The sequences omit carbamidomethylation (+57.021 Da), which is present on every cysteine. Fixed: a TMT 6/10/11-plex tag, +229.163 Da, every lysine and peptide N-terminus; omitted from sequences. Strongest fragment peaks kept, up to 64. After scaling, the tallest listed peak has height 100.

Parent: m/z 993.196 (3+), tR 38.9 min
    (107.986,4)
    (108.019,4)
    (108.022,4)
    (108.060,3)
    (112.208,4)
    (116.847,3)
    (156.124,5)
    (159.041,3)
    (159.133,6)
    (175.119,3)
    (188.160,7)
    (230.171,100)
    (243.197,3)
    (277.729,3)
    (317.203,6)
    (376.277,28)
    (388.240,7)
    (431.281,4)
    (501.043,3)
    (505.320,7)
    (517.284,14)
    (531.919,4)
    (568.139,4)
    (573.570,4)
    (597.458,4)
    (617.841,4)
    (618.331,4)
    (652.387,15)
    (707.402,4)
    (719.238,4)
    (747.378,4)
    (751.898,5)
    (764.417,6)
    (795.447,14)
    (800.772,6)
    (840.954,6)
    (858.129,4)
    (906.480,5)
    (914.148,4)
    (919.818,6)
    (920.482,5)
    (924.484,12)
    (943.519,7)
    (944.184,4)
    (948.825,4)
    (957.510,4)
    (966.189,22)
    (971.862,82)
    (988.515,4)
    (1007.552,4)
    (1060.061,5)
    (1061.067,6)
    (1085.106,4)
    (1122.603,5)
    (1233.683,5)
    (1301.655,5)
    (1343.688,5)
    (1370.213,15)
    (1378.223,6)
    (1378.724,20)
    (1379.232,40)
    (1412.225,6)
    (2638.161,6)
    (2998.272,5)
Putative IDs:
#1 SAETEKEM(ox)ANMKEE(me)FEK (confidence 60%)
#2 SAETEKEMANM(ox)KEE(me)FEK (confidence 25%)
The site of the modification is ambiguous.
From protein: Myosin-1 (Myh1, Q5SX40)
Position in protein: 849-865
Identified fragments (first sequence): y1 (376.277); y2 (505.320); y3 (652.387); y4 (795.447); y5 (924.484); b1 (317.203); b2 (388.240); b3 (517.284); b4 (618.331); b5 (747.378); b7 (1233.683); b16++ (1301.655); y5-H2O (906.480); precursor-CH4SO+++ (971.862); tag ion (230.171)

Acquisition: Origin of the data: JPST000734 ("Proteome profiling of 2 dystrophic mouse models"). Species of origin: Mus musculus. Conditions of this sample: strain: C57BL/6 background; material: tibialis anterior muscle; health: mixed: healthy and Duchenne muscular dystrophy models; time: 16 weeks of age; multiplexed genotypes: wild type, mdx, mdx52 (3 mice each); fraction: IEF fraction 66. The digest was prepared with trypsin. Data were collected with HCD fragmentation on Q Exactive.